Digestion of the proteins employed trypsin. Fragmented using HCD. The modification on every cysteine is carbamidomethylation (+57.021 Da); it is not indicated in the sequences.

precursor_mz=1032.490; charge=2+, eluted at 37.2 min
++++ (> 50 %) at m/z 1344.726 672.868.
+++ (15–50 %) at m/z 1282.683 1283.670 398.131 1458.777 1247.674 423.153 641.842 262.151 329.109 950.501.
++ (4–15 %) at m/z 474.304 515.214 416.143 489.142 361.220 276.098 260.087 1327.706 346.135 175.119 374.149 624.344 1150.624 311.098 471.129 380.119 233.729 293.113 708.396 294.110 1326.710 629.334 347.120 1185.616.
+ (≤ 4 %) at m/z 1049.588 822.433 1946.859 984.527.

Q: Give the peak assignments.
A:
m/z 175.119: y1 +R
m/z 262.151: y2 +S
m/z 361.220: y3 +V
m/z 474.304: y4 +I
m/z 708.396: y6 +AY
m/z 950.501: y8 +QN
m/z 1150.624: y10 +TV
m/z 1247.674: y11 +P
m/z 624.344: y11++
m/z 1344.726: y12 +P
m/z 672.868: y12++
m/z 1458.777: y13 +N
m/z 260.087: b2 +[Carbamyl]-DT
m/z 347.120: b3 +S
m/z 1326.710: y12-H2O
m/z 1327.706: y12-NH3
m/z 329.109: b3-H2O
m/z 489.142: b4-H2O
m/z 374.149: int(CVN)

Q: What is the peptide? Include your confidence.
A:
  [Carbamyl]-DTSCVNPPTVQNAYIVSR - very high

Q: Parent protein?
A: Complement factor H (CFH, P08603), residues 1045 to 1062.